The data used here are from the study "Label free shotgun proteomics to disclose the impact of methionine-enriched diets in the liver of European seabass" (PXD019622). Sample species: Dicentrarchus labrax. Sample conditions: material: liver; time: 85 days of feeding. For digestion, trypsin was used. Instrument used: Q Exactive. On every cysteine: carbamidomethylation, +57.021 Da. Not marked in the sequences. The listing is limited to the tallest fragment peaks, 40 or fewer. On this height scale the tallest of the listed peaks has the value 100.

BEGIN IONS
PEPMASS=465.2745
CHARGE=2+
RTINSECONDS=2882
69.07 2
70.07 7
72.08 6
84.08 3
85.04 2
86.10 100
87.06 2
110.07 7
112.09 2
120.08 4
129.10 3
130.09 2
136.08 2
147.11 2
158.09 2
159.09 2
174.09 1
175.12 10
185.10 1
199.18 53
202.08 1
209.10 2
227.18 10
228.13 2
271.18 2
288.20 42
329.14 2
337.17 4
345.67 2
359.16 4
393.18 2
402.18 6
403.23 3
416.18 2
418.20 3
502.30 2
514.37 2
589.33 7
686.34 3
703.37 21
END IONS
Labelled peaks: 86.10 is L/I immonium, 199.18 is a2, 288.20 is y2, 703.37 is y6, 175.12 is y1, 227.18 is b2, 589.33 is y5, 72.08 is V immonium, 686.34 is y6-NH3, 403.23 is y3, 112.09 is R-NH3 immonium, 87.06 is N immonium, 502.30 is y4, 228.13 is int IN, 271.18 is y2-NH3, 158.09 is y1-NH3, 416.18 is int NSVD, 202.08 is int NS, 174.09 is int NS-CO
Ranking:
* LINSVDIR	very strong
Modified residues: none; Molecular formula: C40H72N12O13; Error: +0.3 ppm; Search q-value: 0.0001; Source protein: WD repeat-containing protein 1 (WDR1, E6ZG03); Residues: 148-155; Observed mass: 928.534 Da